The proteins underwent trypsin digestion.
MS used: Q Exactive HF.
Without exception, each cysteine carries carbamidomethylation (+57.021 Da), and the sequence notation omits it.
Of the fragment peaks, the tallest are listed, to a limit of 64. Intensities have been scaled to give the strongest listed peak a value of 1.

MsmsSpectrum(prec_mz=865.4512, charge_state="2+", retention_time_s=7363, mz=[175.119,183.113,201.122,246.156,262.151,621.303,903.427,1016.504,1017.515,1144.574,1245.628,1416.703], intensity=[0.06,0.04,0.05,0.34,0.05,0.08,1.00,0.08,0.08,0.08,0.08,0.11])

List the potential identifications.
VTIGNTQIPANPYDAR
Probability: 90%

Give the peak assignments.
y1 at 175.119 | b2-H2O at 183.113 | b2 at 201.122 | y2 at 246.156 | y5 at 621.303 | y8 at 903.427 | y9 at 1016.504 | y9 M+1 at 1017.515 | y10 at 1144.574 | y11 at 1245.628 | y13 at 1416.703

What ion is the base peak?
The ion y8 accounts for m/z 903.427: the last 8 residues (PANPYDAR), charge 1+.